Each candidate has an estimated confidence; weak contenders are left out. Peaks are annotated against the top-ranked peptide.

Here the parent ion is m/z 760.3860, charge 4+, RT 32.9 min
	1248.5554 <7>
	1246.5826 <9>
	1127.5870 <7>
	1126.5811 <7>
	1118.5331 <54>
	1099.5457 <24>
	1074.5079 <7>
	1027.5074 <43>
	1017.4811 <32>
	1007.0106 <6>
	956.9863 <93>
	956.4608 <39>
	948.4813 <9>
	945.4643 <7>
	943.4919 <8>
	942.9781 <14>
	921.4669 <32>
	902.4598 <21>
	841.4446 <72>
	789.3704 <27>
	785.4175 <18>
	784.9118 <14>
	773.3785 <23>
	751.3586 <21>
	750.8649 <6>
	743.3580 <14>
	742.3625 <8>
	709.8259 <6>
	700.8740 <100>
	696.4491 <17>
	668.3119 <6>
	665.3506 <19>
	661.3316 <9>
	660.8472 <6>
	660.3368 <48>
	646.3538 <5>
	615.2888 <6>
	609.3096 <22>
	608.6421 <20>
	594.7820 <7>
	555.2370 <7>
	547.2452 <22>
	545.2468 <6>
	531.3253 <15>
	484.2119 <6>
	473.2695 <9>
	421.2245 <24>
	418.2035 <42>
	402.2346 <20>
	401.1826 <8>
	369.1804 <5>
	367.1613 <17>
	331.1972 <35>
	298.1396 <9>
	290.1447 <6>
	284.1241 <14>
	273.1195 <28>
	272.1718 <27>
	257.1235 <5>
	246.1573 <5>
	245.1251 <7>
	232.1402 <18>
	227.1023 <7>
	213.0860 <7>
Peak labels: 700.8740 is b14 2+, 956.9863 is b20 2+, 841.4446 is y9, 1027.5074 is y11, 956.4608 is y10, 331.1972 is y3, 921.4669 is b19 2+, 421.2245 is y9 2+, 1099.5457 is b23 2+, 402.2346 is y4, 665.3506 is b13 2+, 785.4175 is b16 2+ M+1, 784.9118 is b16 2+, 284.1241 is int. PAD, 473.2695 is y5, 298.1396 is int. PEA, 1246.5826 is y27 2+, 948.4813 is b20-NH3 2+, 1127.5870 is y12 M+1, 213.0860 is int. DP, 227.1023 is int. PE, 1126.5811 is y12
Call: RPVPPSEGNRPAAAPADTGAVADPEAAAAPSK, 90%
Calculated monoisotopic mass: 3037.5217 Da
Precursor mass error: -2.2 ppm
Bond coverage: 12 of 31
Organism: Myxococcus xanthus
Probable co-eluting peptide: SGGAQTDLELEGEGR (2+, m/z 759.86): 232.1402 is y2, 273.1195 is b4, 418.2035 is y4, 547.2452 is y5, 789.3704 is y7, 902.4598 is y8, 1017.4811 is y9, 1118.5331 is y10

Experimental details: The sample is from Myxococcus xanthus DK 1622. Cells lysed in 2% SLS at 95 °C, reduced (TCEP), alkylated (iodoacetamide), acetone precipitated, trypsin digested, C18 desalted; nanoLC C18 120 min gradient on Q Exactive Plus, data-dependent MS/MS, label-free quantification (iBAQ). Recorded for this sample: strain: DK1622 derivative. The proteins underwent trypsin digestion.